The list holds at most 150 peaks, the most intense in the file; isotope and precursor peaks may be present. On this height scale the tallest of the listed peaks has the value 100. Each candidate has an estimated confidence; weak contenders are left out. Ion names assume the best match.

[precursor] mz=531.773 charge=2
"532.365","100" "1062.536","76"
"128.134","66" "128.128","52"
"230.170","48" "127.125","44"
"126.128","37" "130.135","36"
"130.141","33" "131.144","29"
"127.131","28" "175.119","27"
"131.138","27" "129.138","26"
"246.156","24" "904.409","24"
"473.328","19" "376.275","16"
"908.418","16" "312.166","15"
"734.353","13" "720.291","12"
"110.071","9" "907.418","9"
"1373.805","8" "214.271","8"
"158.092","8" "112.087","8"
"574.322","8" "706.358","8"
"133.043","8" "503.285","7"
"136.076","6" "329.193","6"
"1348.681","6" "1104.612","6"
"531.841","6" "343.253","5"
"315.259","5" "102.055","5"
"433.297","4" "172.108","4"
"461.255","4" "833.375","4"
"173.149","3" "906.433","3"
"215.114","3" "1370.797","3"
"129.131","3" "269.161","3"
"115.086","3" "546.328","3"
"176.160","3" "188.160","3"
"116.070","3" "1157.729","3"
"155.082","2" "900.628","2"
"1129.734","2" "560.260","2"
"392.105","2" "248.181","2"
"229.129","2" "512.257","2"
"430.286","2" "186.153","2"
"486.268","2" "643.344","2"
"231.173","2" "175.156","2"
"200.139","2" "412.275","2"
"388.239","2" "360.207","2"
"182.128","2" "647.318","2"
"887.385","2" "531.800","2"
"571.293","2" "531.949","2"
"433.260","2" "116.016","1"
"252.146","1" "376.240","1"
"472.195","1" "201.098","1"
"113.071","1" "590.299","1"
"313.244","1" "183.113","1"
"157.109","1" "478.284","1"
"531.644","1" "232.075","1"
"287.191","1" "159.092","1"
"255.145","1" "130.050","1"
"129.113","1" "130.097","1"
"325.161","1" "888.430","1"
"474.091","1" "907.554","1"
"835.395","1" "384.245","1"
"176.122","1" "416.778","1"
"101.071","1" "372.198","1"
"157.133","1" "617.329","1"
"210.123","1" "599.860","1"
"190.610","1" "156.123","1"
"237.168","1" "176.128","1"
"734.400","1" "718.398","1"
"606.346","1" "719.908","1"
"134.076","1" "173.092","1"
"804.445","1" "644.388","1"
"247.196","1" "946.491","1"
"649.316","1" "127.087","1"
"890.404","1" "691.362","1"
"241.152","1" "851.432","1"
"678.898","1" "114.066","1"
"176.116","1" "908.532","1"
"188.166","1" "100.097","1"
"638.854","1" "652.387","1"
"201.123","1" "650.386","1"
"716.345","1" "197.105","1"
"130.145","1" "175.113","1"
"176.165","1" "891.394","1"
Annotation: 175.119 y1, 329.193 y3, 560.260 y5, 720.291 y6, 343.253 b1, 503.285 b2, 574.322 b3, 734.353 b4, 888.430 b6, 157.109 y1-H2O, 158.092 y1-NH3, 215.114 y2-NH3, 312.166 y3-NH3, 472.195 y4-NH3, 716.345 b4-H2O, 315.259 a1, 546.328 a3, 706.358 a4, 1062.536 precursor, 392.105 C[Carbamidomethyl]AC[Carbamidomethyl] internal, 112.087 imm. R-NH3, 129.113 imm. R, 133.043 imm. C(cam), 230.170 intact tag, 126.128 tag reporter, 127.125 tag reporter, 127.131 tag reporter, 128.128 tag reporter, 128.134 tag reporter, 129.131 tag reporter, 129.138 tag reporter, 130.135 tag reporter, 130.141 tag reporter, 130.145 tag reporter, 131.138 tag reporter, 131.144 tag reporter, 176.122 y1 iso1, 231.173 intact tag iso1
Top candidate: [TMT6plex]-IC[Carbamidomethyl]AC[Carbamidomethyl]PGR (0.90)
Modified residues: a TMT 6/10/11-plex tag on the N-terminus, carbamidomethylation on C2 and carbamidomethylation on C4; Monoisotopic mass: 1061.5313 Da; Intensity explained: 62%; Backbone bonds with an ion: 5 of 6; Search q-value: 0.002; Precursor neutral mass: 1061.531 Da; Stretches of unproven order: P5-G6

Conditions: The biological material was derived from Homo sapiens. Sample details: material: esophageal biopsy; multiplexed: Barrett's esophagus, paired adjacent normal and non-Barrett's control biopsies. Proteins were subjected to digestion with trypsin. The peptides were measured on Q Exactive HF-X. The peak lists were processed by MaxQuant, which moves fragments of known charge to their 1+ m/z.